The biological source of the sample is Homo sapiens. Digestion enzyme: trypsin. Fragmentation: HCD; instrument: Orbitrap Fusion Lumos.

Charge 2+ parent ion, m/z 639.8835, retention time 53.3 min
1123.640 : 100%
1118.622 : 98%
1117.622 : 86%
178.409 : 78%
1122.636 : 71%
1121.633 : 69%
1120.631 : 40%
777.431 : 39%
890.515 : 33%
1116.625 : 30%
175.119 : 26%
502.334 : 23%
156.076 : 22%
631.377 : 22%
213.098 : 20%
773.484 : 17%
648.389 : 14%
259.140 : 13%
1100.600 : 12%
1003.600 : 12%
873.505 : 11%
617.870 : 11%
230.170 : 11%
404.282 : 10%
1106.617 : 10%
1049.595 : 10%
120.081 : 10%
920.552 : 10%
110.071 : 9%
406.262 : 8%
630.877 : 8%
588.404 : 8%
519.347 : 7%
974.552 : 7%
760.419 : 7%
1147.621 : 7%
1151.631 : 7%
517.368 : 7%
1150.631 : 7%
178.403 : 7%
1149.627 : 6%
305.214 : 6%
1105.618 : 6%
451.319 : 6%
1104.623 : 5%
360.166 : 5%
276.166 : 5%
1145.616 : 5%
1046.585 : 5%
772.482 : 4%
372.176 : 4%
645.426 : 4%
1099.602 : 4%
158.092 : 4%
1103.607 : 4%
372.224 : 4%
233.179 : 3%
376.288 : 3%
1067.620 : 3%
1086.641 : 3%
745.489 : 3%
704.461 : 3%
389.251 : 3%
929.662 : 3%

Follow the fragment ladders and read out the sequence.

The precursor, m/z 639.8835 with charge state 2+, has neutral mass 1277.752 Da.

The y ladder begins at 19.018 (water plus a proton) and is read from the C-terminus:
y1 175.119: +156.101 = R
y2 276.166: +101.047 = T
y3 389.251: +113.085 = L/I
y4 502.334: +113.083 = L/I
y5 631.377: +129.043 = E
y6 760.419: +129.042 = E
y7 873.505: +113.086 = L/I
Going from the last y ion to the whole peptide (MH+): 405.25 = T with the terminal +304.21

Start at 1.007 (a proton) and follow the b series from the N-terminus:
b1 406.262: +405.255 = T with the terminal +304.21
b2 519.347: +113.085 = L/I
b3 648.389: +129.042 = E
b4 777.431: +129.042 = E
b5 890.515: +113.084 = L/I
b6 1003.600: +113.085 = L/I
Beyond the last b ion, up to the whole peptide (MH+, less water): 257.15 = a gap (could be R + T, in either order)

Sequence matched: [TMTpro]-TIEELLTR (theoretical mass 1277.752 Da). The masses do not tell L from I, so that choice is not read from the ladders.

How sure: secure, 99%
Interpreted peaks:
158.092  y1-17
175.119  y1
259.140  y2-17
276.166  y2
305.214  whole tag
372.176  IEE internal
372.224  y3-17
389.251  y3
406.262  b1
502.334  y4
519.347  b2
630.877  p-18(2+)
631.377  y5
648.389  b3
760.419  y6
777.431  b4
873.505  y7
890.515  b5
1003.600  b6
1086.641  b7-18